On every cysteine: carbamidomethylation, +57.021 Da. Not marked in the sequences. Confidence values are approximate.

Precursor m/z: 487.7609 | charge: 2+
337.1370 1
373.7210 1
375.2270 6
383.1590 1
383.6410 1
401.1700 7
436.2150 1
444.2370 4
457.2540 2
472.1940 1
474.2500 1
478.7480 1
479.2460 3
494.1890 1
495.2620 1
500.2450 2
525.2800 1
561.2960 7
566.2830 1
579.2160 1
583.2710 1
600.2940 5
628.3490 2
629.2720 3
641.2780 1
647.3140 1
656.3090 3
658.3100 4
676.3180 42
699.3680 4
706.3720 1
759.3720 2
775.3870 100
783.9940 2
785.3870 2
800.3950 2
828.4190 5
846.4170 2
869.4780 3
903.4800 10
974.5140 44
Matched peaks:
| m/z | ion |
|---|---|
| 375.2270 | y3 +VEK |
| 561.2960 | y5 +AD |
| 676.3180 | y6 +D |
| 775.3870 | y7 +V |
| 903.4800 | y8 +K |
| 600.2940 | b6 |
| 699.3680 | b7 +V |
| 828.4190 | b8 +E |
| 658.3100 | y6-H2O |
| 583.2710 | b6-NH3 |
| 478.7480 | p-H2O²⁺ |
| 479.2460 | p-NH3²⁺ |
| 974.5140 | p |
| 401.1700 | int VDAD |
First choice: AKVDADVEK
Confidence in the match: 99%
Modified residues: none
Theoretical neutral mass: 973.5080 Da
Precursor error: -0.8 ppm
Share of listed intensity explained: 84%
Measured neutral mass: 973.507 Da
Residues the ladder does not order: A5-D6

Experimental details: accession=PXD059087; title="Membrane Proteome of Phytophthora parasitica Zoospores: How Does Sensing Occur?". The sample is from Phytophthora nicotianae. Sample conditions: material: zoospore flagella membrane fraction; time: zoospore stage; medium: V8 liquid medium, then 2% water agar for 7 days, zoospores released in water; extract: membrane-enriched (Mem-PER), SDS-PAGE gel band in-gel tryptic digest. For digestion, trypsin was used. Run on timsTOF Pro.